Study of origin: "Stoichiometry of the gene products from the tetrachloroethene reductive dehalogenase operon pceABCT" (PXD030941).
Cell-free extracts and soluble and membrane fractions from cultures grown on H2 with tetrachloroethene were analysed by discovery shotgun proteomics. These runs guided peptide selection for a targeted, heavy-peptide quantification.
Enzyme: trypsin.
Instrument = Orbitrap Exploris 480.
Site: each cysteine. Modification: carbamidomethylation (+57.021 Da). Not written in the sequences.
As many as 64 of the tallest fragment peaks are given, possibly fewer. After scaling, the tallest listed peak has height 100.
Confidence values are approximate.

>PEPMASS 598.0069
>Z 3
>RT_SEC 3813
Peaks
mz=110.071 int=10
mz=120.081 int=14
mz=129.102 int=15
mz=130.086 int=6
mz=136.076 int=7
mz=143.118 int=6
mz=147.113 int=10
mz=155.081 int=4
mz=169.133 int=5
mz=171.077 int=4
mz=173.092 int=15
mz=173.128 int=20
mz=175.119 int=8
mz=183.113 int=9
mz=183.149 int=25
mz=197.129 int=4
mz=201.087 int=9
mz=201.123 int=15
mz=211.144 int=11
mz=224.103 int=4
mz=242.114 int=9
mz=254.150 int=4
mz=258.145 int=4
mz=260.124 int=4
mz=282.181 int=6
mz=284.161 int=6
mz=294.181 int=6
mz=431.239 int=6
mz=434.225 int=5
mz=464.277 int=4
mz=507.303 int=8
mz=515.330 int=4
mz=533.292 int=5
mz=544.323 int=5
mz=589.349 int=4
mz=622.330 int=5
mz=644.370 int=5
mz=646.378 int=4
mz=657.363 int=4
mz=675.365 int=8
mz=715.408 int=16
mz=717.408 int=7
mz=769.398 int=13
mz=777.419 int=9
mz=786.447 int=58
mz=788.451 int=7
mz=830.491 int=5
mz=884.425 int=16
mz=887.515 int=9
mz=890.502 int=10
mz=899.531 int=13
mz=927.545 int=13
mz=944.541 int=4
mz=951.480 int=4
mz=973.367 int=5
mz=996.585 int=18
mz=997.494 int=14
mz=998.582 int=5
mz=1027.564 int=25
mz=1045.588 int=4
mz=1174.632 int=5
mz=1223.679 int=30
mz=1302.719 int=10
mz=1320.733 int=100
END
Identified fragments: [(1320.733, "y12+"), (1223.679, "y11+"), (1027.564, "y9+"), (173.128, "a2+"), (201.123, "b2+"), (129.102, "y1-H2O+"), (110.071, "H immonium"), (147.113, "y1+"), (890.502, "y8+"), (1302.719, "y12-H2O+"), (183.113, "b2-H2O+"), (777.419, "y7+"), (242.114, "int. STA-H2O"), (675.365, "int. PPVHLM"), (130.086, "y1-NH3+"), (284.161, "b3-H2O+"), (431.239, "int. PPVH"), (294.181, "int. VPP"), (434.225, "y4+"), (544.323, "int. PPVHL"), (533.292, "y5+"), (646.378, "y6+"), (258.145, "y2-H2O+"), (260.124, "int. STA")]
What it could be:
1. LSTAVPPVHLMIVGTEK (very high, 99%)
Elemental formula: C81H138N20O23S; Calculated mass: 1790.9964 Da; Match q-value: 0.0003; Neutral mass: 1790.999 Da; Order not fixed by the main ion series: L1-S2, T3-V5, P7-V8, G14-E16